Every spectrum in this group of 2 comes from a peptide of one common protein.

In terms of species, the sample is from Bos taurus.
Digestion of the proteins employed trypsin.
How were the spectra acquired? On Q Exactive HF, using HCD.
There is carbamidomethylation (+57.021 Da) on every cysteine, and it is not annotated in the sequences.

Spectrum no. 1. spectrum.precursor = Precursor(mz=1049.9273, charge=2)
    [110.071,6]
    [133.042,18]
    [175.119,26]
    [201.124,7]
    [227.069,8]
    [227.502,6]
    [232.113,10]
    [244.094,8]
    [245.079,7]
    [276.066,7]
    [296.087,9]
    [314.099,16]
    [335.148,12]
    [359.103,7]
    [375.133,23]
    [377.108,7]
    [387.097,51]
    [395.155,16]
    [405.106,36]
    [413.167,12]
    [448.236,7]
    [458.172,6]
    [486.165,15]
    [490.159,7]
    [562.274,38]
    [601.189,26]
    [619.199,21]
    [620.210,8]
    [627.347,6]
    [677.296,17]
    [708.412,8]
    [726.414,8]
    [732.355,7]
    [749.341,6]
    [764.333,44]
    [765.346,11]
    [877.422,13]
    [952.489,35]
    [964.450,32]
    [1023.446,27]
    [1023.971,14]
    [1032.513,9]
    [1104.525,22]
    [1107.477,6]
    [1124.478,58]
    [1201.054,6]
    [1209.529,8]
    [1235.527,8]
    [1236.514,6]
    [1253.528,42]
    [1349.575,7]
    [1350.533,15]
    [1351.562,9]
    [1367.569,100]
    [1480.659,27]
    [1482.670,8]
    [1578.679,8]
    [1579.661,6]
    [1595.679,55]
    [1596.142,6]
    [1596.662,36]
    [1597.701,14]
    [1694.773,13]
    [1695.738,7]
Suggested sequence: EDCVDINECSLSDNLCR [confident, 99%]
Fragment annotation: y11 at 1367.57, y9 at 1124.48, y13 at 1595.68, b3-H2O at 387.10, y6 at 764.33, y10 at 1253.53, y4 at 562.27, b3 at 405.11, y8 at 964.45, y12 at 1480.66, b5-H2O at 601.19, y1 at 175.12, internal-DCV at 375.13, b5 at 619.20, immonium C(cam) at 133.04, y5 at 677.30, y11-NH3 at 1350.53, b4-H2O at 486.17, y7 at 877.42, y14 at 1694.77, y2 at 335.15, b2-H2O at 227.07, y13-NH3 at 1578.68, y10-H2O at 1235.53, internal-NE at 244.09, internal-DCVD at 490.16, b2 at 245.08, y3 at 448.24, internal-SL at 201.12, internal-DC at 276.07, a3 at 377.11, y11-H2O at 1349.58, y10-NH3 at 1236.51, y9-NH3 at 1107.48

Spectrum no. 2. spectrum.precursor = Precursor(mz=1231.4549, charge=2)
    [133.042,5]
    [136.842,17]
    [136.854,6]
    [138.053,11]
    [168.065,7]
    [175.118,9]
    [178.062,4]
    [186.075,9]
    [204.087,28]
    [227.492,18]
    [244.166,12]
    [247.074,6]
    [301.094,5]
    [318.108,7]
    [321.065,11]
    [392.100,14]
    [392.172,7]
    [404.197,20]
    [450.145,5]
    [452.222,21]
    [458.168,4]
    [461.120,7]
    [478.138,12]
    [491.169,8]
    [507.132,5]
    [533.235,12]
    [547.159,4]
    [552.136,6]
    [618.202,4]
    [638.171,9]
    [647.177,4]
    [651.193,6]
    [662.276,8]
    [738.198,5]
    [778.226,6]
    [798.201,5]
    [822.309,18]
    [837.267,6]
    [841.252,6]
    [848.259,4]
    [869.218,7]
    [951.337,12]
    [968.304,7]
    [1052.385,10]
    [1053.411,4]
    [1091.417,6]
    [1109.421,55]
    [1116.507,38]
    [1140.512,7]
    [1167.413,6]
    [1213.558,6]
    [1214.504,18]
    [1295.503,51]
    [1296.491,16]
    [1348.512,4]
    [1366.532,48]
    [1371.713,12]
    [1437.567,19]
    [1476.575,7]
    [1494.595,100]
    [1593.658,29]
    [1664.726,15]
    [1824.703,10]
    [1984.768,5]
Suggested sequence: MDACCCAVGAAWGTECEECPK [confident, 99%]
Fragment annotation: y13 at 1494.60, y9 at 1109.42, y10 at 1295.50, y11 at 1366.53, y14 at 1593.66, y3 at 404.20, y12 at 1437.57, y6 at 822.31, y15 at 1664.73, y4 at 533.24, b4 at 478.14, y2 at 244.17, y7 at 951.34, internal-CC at 321.07, y16 at 1824.70, y8 at 1052.39, b5 at 638.17, internal-CCAV at 491.17, y5 at 662.28, y13-H2O at 1476.58, b8 at 968.30, b3 at 318.11, internal-ACCC at 552.14, b11 at 1167.41, b2 at 247.07, y9-H2O at 1091.42, immonium C(cam) at 133.04, a4 at 450.15, y17 at 1984.77, internal-DACC at 507.13, b6 at 798.20, y11-H2O at 1348.51

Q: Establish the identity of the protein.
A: Fibrillin-2 (FBN2, F1MTZ4).